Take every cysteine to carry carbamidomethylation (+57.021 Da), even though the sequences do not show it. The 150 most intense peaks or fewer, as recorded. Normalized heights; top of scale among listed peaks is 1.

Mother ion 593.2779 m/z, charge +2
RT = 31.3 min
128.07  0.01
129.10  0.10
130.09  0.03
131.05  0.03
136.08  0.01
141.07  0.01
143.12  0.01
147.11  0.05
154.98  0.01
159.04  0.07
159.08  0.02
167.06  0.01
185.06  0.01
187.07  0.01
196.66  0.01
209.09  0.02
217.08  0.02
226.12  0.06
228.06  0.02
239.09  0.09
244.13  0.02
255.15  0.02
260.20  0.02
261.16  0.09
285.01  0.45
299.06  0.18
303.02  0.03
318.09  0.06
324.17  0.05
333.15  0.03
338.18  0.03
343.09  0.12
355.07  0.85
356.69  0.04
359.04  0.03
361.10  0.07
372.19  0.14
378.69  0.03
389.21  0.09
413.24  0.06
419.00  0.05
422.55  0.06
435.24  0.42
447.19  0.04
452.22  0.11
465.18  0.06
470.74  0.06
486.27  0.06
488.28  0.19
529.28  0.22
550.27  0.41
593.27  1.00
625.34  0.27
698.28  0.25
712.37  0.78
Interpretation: [Carbamyl]-DSDLSHVQNK
How sure: 85%
Formula: C47H76N16O20
Theoretical neutral mass: 1184.5422 Da
Bond coverage: 9 of 9
Taxon: Homo sapiens
Precursor neutral mass: 1184.541 Da
Stretches of unproven order: none
Labelled peaks: 129.10 y1-H2O, 130.09 y1-NH3, 131.05 a1, 147.11 y1, 159.04 b1, 228.06 b2-H2O, 244.13 y2-NH3, 261.16 y2, 324.17 SHV internal, 338.18 LSH internal, 343.09 b3-H2O, 356.69 y6(2+), 361.10 b3, 372.19 y3-NH3, 389.21 y3, 413.24 y7(2+), 452.22 SHVQ internal, 470.74 y8(2+), 488.28 y4, 625.34 y5, 698.28 b6, 712.37 y6

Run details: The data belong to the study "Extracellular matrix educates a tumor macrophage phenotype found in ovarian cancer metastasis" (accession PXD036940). Organism(s): Homo sapiens. The study asks whether the tumor extracellular matrix directly educates tumor-associated macrophage phenotypes in ovarian cancer omental metastasis. Patient metastatic tissues were decellularized, and their ECM composition was profiled by ECM-focused proteomics; these profiles were grouped into ECM composition groups and related to disease score and immune cell counts. Monocytes were then cultured on the decellularized tissues. The sample: clinical group: ovarian cancer metastasis; extract: ECM enrichment, urea solubilization, trypsin digest. The protease here was trypsin. Measurements were performed with Q Exactive as the instrument.